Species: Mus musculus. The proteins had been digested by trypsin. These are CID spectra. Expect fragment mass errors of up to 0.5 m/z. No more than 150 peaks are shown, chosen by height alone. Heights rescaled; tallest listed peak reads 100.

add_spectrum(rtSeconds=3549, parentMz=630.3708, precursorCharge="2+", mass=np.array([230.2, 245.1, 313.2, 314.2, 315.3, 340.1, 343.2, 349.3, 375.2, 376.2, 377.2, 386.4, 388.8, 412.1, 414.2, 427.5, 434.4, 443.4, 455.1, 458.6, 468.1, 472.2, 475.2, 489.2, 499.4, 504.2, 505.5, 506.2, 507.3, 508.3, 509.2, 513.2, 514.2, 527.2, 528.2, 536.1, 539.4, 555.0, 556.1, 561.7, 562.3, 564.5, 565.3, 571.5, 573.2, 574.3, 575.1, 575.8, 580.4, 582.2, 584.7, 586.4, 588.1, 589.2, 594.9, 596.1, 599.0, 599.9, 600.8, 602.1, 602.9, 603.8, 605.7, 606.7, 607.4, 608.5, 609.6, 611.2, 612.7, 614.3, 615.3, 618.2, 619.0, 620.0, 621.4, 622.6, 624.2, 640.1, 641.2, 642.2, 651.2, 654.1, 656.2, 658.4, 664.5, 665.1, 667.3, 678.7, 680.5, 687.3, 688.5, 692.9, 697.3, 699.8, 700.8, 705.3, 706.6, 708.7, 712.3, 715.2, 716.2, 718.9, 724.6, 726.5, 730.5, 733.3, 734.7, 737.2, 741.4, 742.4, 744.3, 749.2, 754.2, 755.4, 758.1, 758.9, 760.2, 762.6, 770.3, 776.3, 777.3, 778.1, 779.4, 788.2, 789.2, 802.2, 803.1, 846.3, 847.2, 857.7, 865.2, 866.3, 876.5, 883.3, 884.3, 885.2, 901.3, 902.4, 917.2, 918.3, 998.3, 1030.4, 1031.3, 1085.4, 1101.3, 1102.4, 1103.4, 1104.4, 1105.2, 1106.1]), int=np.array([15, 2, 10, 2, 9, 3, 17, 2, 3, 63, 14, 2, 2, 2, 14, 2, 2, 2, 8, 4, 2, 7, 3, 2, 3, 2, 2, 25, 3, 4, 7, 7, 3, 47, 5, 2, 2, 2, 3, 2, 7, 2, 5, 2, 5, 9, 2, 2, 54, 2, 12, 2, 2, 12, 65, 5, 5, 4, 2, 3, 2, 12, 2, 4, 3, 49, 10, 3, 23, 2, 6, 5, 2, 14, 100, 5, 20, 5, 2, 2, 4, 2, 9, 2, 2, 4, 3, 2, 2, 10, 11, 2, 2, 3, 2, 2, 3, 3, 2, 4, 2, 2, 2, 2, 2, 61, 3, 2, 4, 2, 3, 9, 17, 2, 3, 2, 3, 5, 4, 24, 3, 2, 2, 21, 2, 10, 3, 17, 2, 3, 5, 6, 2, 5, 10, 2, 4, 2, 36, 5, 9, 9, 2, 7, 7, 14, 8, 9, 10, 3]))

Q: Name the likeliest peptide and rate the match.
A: [TMT6plex]-LALC[Carbamidomethyl]TPLSR
Estimated probability: 99%

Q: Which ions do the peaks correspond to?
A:
| m/z | ion |
|---|---|
| 315.3 | a1 |
| 343.2 | b1 |
| 375.2 | y3 |
| 414.2 | b2 |
| 472.2 | y4 |
| 499.4 | a3 |
| 509.2 | b3-H2O |
| 527.2 | b3 |
| 528.2 | b3 13C |
| 573.2 | y5 |
| 621.4 | prec-H2O++ |
| 687.3 | b4 |
| 733.3 | y6 |
| 770.3 | b5-H2O |
| 788.2 | b5 |
| 789.2 | b5 13C |
| 846.3 | y7 |
| 847.2 | y7 13C |
| 917.2 | y8 |
| 918.3 | y8 13C |
| 998.3 | b7 |
| 1085.4 | b8 |

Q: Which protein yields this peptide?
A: Islet cell autoantigen 1-like protein (Ica1l, Q3TY65), residues 121 to 129.

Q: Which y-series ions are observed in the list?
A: y3, y4, y5, y6, y7 and y8.